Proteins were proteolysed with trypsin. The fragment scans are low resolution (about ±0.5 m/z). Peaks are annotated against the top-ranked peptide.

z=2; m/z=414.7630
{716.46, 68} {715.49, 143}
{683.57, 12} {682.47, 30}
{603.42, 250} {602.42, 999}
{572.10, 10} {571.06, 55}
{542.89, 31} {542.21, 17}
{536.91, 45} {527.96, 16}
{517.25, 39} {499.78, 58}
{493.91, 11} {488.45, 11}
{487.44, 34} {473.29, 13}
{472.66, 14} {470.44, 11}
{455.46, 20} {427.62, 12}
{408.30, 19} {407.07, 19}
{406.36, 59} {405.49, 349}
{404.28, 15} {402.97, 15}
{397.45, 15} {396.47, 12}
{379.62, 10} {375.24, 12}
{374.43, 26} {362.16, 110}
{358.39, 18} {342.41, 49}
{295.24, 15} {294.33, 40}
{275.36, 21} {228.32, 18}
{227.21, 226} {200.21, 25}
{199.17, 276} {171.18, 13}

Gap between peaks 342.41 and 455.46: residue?
A residue mass of 113.08, that of leucine or isoleucine (L/I), matches the observed gap of 113.05.

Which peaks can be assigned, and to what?
- 275.36: y2
- 374.43: y3
- 487.44: y4
- 602.42: y5
- 715.49: y6
- 227.21: b2
- 342.41: b3
- 455.46: b4
- 682.47: b6
- 199.17: a2
- 405.49: parent-H2O^2+
- 488.45: y4 M+1
- 603.42: y5 M+1
- 683.57: b6 M+1
- 716.46: y6 M+1

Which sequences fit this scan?
LLDLVQK
Probability: 0.95